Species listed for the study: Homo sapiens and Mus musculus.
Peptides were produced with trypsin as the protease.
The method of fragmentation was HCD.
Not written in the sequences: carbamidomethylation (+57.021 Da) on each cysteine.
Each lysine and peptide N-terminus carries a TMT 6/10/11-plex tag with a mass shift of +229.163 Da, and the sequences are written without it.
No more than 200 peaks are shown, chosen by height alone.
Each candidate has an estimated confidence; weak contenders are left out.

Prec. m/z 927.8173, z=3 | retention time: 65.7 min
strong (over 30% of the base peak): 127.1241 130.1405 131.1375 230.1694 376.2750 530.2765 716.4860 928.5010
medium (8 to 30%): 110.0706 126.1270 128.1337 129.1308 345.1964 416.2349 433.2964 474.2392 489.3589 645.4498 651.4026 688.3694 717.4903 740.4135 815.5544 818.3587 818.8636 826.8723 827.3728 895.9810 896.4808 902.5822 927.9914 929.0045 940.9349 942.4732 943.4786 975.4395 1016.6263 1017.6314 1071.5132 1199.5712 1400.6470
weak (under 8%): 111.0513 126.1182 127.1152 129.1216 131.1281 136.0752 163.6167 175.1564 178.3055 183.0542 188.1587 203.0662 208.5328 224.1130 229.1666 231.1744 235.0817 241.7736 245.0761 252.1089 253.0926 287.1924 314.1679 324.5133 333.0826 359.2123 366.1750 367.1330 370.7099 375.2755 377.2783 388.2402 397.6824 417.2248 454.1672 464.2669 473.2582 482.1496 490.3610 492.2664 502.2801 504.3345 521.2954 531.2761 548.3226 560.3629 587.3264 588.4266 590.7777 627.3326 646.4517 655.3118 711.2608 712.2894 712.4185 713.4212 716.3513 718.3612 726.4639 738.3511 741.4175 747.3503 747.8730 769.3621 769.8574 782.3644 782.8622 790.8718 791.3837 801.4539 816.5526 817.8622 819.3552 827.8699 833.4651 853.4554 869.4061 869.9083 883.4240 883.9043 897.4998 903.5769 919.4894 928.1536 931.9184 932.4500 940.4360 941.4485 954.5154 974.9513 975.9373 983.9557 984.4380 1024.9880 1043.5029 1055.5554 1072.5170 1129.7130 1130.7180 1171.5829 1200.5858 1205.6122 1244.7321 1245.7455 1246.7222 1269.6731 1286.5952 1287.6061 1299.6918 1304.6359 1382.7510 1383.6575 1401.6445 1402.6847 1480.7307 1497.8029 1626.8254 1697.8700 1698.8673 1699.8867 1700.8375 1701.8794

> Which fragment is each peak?
- 376.2750: y1
- 489.3589: y2
- 588.4266: y3
- 645.4498: y4
- 716.4860: y5
- 815.5544: y6
- 902.5822: y7
- 1016.6263: y8
- 1129.7130: y9
- 1244.7321: y10
- 287.1924: b1
- 416.2349: b2
- 530.2765: b3
- 627.3326: b4
- 740.4135: b5
- 942.4732: b7
- 1071.5132: b8
- 1199.5712: b9
- 1286.5952: b10
- 1400.6470: b11
- 769.3621: b12 2+
- 826.8723: b13 2+
- 940.4360: b15 2+
- 983.9557: b16 2+
- 817.8622: b13-H2O 2+
- 818.3587: b13-NH3 2+
- 931.9184: b15-NH3 2+
- 974.9513: b16-H2O 2+
- 975.4395: b16-NH3 2+
- 388.2402: a2
- 502.2801: a3
- 712.4185: a5
- 1171.5829: a9
- 203.0662: internal SD
- 224.1130: internal NH-CO
- 245.0761: internal DE
- 252.1089: internal NH
- 253.0926: internal HD
- 366.1750: internal HDI
- 367.1330: internal NHD
- 454.1672: internal SNHD
- 110.0706: imm(H)
- 230.1694: cleaved tag
- 126.1182: reporter
- 126.1270: reporter
- 127.1241: reporter
- 128.1337: reporter
- 129.1308: reporter
- 130.1405: reporter
- 131.1375: reporter
- 231.1744: cleaved tag isotope
- 377.2783: y1 isotope
- 490.3610: y2 isotope
- 531.2761: b3 isotope
- 646.4517: y4 isotope
- 713.4212: a5 isotope
- 717.4903: y5 isotope
- 741.4175: b5 isotope
- 769.8574: b12 2+ isotope
- 816.5526: y6 isotope
- 818.8636: b13-NH3 2+ isotope
- 827.3728: b13 2+ isotope
- 827.8699: b13 2+ 2nd isotope
- 940.9349: b15 2+ isotope
- 943.4786: b7 isotope
- 975.9373: b16-NH3 2+ isotope
- 1017.6314: y8 isotope
- 1072.5170: b8 isotope
- 1130.7180: y9 isotope
- 1245.7455: y10 isotope
- 1287.6061: b10 isotope
- 1401.6445: b11 isotope

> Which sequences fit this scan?
GENPLSDEQSNHDINSVAGVLK (prob. 0.99)
Likely co-fragmented peptide: EDLTLTTSDFQK, charge 2, m/z 928.50; its peaks: b2 474.2392, y2 504.3345, b3 587.3264, y3 651.4026, b4 688.3694, b5 801.4539, y5 853.4554, y7 1055.5554, b9 1205.6122, b11 1480.7307, y11 1497.8029